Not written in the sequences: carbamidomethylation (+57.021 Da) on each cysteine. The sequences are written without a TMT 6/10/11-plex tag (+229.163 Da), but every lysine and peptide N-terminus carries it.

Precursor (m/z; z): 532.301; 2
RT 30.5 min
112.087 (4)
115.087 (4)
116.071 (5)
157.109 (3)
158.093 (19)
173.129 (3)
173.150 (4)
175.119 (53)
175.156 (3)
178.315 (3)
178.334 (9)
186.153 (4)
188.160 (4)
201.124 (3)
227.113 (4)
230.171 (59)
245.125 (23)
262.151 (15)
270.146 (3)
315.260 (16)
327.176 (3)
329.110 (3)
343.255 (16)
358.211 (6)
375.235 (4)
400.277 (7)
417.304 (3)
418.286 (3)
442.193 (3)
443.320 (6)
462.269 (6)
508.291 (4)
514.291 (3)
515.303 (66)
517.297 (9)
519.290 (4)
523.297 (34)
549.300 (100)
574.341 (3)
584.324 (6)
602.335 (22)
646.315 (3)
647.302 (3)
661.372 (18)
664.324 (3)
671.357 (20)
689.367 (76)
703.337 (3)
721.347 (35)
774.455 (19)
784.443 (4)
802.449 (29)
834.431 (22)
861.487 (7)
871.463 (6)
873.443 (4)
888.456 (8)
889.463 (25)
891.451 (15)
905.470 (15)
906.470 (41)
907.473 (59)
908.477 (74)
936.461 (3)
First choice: LGDSSLSR
Confidence: 99%
Cleavages seen: 7 of 7
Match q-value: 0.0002
Neutral mass: 1062.587 Da
Residues the ladder does not order: none
Peaks accounted for:
549.300	y5
689.367	b5
515.303	b3
230.171	intact tag
175.119	y1
721.347	y7
523.297	precursor-H2O++
802.449	b6
245.125	y2-NH3
602.335	b4
671.357	b5-H2O
774.455	a6
158.093	y1-NH3
661.372	a5
315.260	a1
343.255	b1
262.151	y2
400.277	b2
584.324	b4-H2O
358.211	y3-NH3
462.269	y4
784.443	b6-H2O
375.235	y3
112.087	immonium R-NH3
703.337	y7-H2O
664.324	y6
646.315	y6-H2O
201.124	int SL
647.302	y6-NH3
173.129	int SL-CO
574.341	a4
157.109	y1-H2O

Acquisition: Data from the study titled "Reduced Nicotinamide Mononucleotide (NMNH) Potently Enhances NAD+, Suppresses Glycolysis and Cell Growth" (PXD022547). This sample is of Homo sapiens origin. Sample conditions: material: cultured cells. Peptides were produced with trypsin as the protease. MS/MS on Orbitrap Fusion Lumos, fragmentation by HCD.